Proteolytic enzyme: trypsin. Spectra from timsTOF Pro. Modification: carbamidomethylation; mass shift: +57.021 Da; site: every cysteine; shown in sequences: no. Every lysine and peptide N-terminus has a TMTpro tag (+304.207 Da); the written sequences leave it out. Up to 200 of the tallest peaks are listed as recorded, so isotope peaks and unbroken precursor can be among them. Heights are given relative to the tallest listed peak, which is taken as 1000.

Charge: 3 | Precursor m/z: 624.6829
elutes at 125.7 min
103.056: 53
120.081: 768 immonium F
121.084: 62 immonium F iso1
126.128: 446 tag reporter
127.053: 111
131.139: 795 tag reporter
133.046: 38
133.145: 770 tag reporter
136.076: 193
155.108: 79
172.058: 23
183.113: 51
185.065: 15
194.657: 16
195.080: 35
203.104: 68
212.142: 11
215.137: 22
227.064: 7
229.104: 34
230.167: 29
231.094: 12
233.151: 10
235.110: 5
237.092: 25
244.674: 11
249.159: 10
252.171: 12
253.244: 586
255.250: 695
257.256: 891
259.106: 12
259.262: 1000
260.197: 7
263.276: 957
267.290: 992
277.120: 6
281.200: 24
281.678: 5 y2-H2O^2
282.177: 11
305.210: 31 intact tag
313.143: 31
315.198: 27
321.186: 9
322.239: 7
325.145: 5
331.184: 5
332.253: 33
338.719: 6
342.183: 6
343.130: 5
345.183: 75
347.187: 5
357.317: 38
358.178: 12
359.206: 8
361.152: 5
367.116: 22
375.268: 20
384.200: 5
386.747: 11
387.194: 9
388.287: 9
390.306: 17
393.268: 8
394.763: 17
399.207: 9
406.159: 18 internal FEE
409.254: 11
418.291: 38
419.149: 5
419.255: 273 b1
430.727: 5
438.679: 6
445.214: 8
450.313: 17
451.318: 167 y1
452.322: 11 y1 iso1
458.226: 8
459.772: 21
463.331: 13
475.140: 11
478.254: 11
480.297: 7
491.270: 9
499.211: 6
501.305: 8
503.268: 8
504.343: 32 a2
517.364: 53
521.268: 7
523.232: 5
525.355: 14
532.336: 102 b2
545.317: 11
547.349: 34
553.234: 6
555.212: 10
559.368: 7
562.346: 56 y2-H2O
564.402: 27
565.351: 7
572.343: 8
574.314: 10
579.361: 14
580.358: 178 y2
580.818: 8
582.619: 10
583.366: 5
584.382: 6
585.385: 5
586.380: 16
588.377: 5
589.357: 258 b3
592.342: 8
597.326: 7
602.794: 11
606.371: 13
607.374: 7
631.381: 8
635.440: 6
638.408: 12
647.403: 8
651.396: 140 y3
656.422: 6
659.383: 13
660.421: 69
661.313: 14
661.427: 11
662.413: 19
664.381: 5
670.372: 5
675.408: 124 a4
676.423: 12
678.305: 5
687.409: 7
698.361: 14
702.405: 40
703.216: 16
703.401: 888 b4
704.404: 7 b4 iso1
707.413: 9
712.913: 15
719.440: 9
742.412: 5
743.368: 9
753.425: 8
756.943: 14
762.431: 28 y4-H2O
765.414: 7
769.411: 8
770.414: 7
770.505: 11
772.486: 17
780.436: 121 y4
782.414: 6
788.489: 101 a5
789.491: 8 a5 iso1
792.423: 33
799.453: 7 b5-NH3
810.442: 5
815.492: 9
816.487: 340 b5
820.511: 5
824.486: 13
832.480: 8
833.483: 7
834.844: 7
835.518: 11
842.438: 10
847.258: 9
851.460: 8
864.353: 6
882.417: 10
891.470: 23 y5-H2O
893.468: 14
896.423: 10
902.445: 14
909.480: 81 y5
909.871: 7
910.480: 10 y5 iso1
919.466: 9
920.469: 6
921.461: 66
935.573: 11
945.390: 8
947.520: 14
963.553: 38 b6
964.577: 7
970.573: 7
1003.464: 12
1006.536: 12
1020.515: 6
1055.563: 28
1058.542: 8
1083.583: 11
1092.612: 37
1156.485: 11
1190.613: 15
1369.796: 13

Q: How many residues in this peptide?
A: A total of 11 residues.

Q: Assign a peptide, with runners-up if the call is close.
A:
* NIGNLFEEAEK, 99%

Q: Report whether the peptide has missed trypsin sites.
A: There are none.